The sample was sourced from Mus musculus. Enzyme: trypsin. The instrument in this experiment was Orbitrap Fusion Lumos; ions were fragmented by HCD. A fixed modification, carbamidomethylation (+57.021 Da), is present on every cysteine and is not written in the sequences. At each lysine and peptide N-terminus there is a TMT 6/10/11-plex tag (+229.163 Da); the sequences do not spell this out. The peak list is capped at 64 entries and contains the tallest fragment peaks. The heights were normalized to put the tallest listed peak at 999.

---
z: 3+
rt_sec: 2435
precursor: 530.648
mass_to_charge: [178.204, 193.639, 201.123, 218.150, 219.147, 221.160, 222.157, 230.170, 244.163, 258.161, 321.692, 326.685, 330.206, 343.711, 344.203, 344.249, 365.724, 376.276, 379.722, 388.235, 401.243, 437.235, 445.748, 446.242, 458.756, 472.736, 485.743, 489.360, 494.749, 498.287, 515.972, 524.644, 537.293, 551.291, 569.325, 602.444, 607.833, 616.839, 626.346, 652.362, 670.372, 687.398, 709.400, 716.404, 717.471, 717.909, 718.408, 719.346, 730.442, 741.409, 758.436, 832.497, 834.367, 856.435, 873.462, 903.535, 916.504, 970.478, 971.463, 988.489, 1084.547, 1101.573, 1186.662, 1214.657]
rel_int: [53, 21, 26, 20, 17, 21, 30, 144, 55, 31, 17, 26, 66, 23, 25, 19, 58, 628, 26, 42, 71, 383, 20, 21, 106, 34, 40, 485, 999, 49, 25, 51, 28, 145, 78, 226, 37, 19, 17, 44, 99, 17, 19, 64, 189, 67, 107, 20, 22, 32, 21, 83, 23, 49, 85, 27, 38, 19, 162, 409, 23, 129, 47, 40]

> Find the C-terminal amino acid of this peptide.
It is lysine (K).

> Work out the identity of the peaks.
193.64 b1++ | 230.17 cleaved tag | 258.16 b2++ | 344.20 b4++ | 376.28 y1 | 379.72 b5++ | 437.24 b6++ | 485.74 b7-H2O++ | 489.36 y2 | 494.75 b7++ | 498.29 b2-NH3 | 524.64 prec-H2O+++ | 551.29 b8++ | 569.33 b3-NH3 | 602.44 y3 | 607.83 b9++ | 670.37 b4-NH3 | 687.40 b4 | 717.47 y4 | 730.44 a5 | 741.41 b5-NH3 | 758.44 b5 | 832.50 y5 | 856.44 b6-NH3 | 873.46 b6 | 903.54 y6 | 970.48 b7-H2O | 971.46 b7-NH3 | 988.49 b7 | 1084.55 b8-NH3 | 1101.57 b8 | 1186.66 y9-H2O | 1214.66 b9

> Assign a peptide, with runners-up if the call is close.
REATADDLIK
ID confidence: 99%

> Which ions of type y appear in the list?
y1, y2, y3, y4, y5 and y6.

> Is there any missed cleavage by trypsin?
1, on the C-terminal side of R1.

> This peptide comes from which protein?
DNA damage-binding protein 1 (Ddb1, Q3U1J4), residues 1122 to 1131.